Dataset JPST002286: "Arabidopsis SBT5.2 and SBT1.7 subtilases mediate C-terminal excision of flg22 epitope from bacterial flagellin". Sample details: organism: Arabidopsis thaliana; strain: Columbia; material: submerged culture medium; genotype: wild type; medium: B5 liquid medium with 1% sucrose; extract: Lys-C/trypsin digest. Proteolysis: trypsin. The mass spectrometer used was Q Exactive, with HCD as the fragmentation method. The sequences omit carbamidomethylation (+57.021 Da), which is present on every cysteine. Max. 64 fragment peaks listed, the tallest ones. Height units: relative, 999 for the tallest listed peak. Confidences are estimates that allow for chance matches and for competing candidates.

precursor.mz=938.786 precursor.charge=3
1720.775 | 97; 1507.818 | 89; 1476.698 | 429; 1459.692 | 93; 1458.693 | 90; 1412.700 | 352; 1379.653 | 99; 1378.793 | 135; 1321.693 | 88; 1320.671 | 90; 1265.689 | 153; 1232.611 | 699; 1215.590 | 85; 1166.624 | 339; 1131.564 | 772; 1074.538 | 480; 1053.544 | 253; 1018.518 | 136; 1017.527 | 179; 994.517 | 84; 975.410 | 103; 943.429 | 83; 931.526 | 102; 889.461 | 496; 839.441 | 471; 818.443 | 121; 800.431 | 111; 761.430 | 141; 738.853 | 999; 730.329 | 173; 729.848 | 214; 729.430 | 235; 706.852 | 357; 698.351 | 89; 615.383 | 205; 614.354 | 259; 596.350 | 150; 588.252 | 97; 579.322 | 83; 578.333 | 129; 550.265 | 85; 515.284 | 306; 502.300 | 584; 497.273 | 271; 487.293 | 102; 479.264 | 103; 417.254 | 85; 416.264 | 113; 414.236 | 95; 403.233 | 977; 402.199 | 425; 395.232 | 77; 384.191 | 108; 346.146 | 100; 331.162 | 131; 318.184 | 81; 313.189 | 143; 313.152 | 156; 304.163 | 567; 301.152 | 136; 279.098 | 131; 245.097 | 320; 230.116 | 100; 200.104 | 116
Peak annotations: y13(2+) 738.853, y3 403.233, y10 1131.564, y11 1232.611, y4 502.300, y2 304.163, y7 889.461, y9 1074.538, y13 1476.698, b4 402.199, y13-CH4SO(2+) 706.852, y13-CH4SO 1412.700, int. PM[Oxidation] 245.097, b5 515.284, b5-H2O 497.273, b6 614.354, y6 729.430, y13-H2O(2+) 729.848, y5 615.383, y8 1017.527, b3-H2O 313.152, int. QAL 313.189, int. TQA 301.152, b3 331.162, int. YD 279.098, b8 818.443, int. QA 200.104, b8-H2O 800.431, b4-H2O 384.191, a5 487.293, b9 931.526, int. PM[Oxidation]T 346.146, int. TQ 230.116, y12 1379.653, y15 1720.775, int. TQAL 414.236, y13-H2O iso1 1459.692, y13-H2O 1458.693, int. LVFG 417.254, y11-NH3 1215.590, int. FGI 318.184
Plausible peptides:
  TTQALVFGIYDEPM[Oxidation]TGGQCNLVVER - high
Mods: oxidation on M14; Calculated mass: 2813.3364 Da; Order not shown by the fragments: T1-Q3, F7-G8, D11-E12, E24-R25